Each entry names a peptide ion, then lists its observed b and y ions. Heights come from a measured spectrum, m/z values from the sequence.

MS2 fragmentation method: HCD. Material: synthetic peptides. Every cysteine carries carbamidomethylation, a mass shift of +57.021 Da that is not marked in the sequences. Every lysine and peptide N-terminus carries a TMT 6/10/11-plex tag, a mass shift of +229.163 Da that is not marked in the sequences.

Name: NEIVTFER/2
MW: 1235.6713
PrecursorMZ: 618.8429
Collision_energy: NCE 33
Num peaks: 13
175.119 100 y1
304.162 7 y2
344.213 22 b1
451.230 5 y3
473.256 48 b2
552.278 14 y4
651.346 11 y5
685.408 52 b4
764.430 26 y6
786.456 35 b5
893.473 14 y7
933.524 13 b6
1062.567 33 b7

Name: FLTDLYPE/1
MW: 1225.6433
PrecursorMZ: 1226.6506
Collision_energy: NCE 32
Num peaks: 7
245.113 3 y2
377.239 13 b1
490.323 13 b2
591.370 8 b3
706.397 100 b4
819.481 58 b5
982.545 44 b6

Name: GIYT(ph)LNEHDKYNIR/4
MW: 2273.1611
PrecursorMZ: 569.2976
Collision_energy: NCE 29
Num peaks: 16
175.119 22 y1
288.203 4 y2
392.223 34 y7^3
400.276 32 b2
402.246 5 y3
435.237 11 y8^3
461.787 27 y5^2
473.251 31 y9^3
510.946 30 y10^3
519.301 63 y6^2
563.339 28 b3
565.309 17 y4
587.830 100 y7^2
652.351 45 y8^2
709.373 88 y9^2
765.915 6 y10^2

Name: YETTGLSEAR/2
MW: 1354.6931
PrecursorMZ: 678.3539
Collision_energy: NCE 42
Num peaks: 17
175.119 100 y1
246.156 56 y2
375.199 5 y3
393.234 24 b1
462.231 8 y4
522.276 34 b2
575.315 4 y5
623.324 20 b3
632.336 13 y6
724.371 18 b4
733.384 11 y7
781.393 63 b5
834.432 24 y8
894.477 22 b6
963.474 24 y9
981.509 14 b7
1110.552 7 b8

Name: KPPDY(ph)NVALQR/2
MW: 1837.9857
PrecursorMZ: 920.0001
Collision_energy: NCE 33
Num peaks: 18
175.119 11 y1
303.178 3 y2
416.262 3 y3
487.299 4 y4
587.428 100 b1
626.790 1 y10^2
676.854 2 b7^2
684.481 2 b2
712.373 3 b8^2
768.915 3 b9^2
832.944 3 b10^2
896.561 10 b4
943.440 14 y7
1058.467 3 y8
1252.572 66 y10
1352.702 1 b7
1536.823 1 b9
1664.881 3 b10

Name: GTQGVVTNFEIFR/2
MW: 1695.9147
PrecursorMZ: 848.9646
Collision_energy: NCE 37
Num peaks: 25
175.119 88 y1
287.192 34 b1
322.187 20 y2
388.239 35 b2
435.271 51 y3
516.298 38 b3
564.314 9 y4
573.319 56 b4
655.349 2 y11^2
672.388 100 b5
711.382 13 y5
771.456 71 b6
825.425 12 y6
872.504 26 b7
926.473 26 y7
986.547 39 b8
1025.542 29 y8
1124.610 10 y9
1133.615 14 b9
1181.631 34 y10
1262.658 39 b10
1309.690 16 y11
1375.742 9 b11
1410.738 12 y12
1522.810 15 b12

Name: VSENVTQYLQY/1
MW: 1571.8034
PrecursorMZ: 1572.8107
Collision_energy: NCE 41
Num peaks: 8
182.081 1 y1
329.239 42 b1
416.271 25 b2
545.313 55 b3
659.356 100 b4
758.425 29 b5
859.472 22 b6
987.531 10 b7

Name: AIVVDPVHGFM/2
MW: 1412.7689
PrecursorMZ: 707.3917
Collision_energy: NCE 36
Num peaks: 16
150.058 2 y1
297.127 1 y2
301.207 15 b1
354.148 1 y3
414.291 29 b2
491.207 36 y4
513.360 37 b3
530.821 17 b8^2
559.332 22 b9^2
590.276 1 y5
612.428 20 b4
632.866 2 b10^2
687.328 8 y6
727.455 100 b5
824.508 14 b6
923.576 36 b7

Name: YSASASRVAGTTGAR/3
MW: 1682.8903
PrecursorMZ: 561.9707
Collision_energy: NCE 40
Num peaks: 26
175.119 39 y1
246.156 2 y2
303.178 3 y3
393.234 5 b1
404.225 4 y4
444.754 1 y9^2
476.756 7 b7^2
480.266 5 b2
505.273 4 y5
526.290 2 b8^2
551.303 9 b3
561.809 7 b9^2
562.294 100 y6
567.305 2 y12^2
590.320 4 b10^2
602.823 3 y13^2
633.331 23 y7
638.335 15 b4
640.843 4 b11^2
646.339 10 y14^2
691.367 6 b12^2
709.372 10 b5
719.878 17 b13^2
732.400 18 y8
755.397 10 b14^2
796.404 5 b6

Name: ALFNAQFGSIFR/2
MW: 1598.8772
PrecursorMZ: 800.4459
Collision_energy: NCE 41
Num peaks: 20
175.119 56 y1
301.207 100 b1
322.187 11 y2
414.291 61 b2
435.271 5 y3
522.303 5 y4
561.360 30 b3
579.325 10 y5
675.403 54 b4
726.393 10 y6
746.440 31 b5
854.452 7 y7
874.498 30 b6
925.489 12 y8
1021.567 4 b7
1039.532 13 y9
1078.588 6 b8
1165.620 6 b9
1186.600 15 y10
1299.684 11 y11

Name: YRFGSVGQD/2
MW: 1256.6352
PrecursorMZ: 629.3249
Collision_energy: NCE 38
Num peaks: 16
134.045 9 y1
262.103 16 y2
319.125 14 y3
377.216 9 b4^2
393.234 10 b1
418.193 2 y4
420.732 27 b5^2
470.266 14 b6^2
498.777 44 b7^2
562.806 100 b8^2
709.315 4 y7
753.424 5 b4
840.457 14 b5
865.416 8 y8
939.525 15 b6
996.546 22 b7

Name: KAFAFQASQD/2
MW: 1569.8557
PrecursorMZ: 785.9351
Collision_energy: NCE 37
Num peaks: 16
134.045 5 y1
262.103 10 y2
349.135 5 y3
420.173 1 y4
512.323 59 b5^2
576.352 100 b6^2
587.428 25 b1
611.871 32 b7^2
655.387 13 b8^2
658.465 15 b2
805.534 19 b3
876.571 22 b4
1023.639 16 b5
1151.698 13 b6
1222.735 3 b7
1309.767 1 b8

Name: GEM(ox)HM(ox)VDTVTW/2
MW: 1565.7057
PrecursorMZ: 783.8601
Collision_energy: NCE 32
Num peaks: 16
205.097 21 y1
306.145 40 y2
416.234 10 b2
424.186 88 b5^2
473.720 41 b6^2
531.233 100 b7^2
563.270 21 b3
581.757 59 b8^2
631.291 12 b9^2
681.815 5 b10^2
700.329 34 b4
847.364 10 b5
946.432 7 b6
1061.459 7 b7
1162.507 5 b8
1261.575 5 b9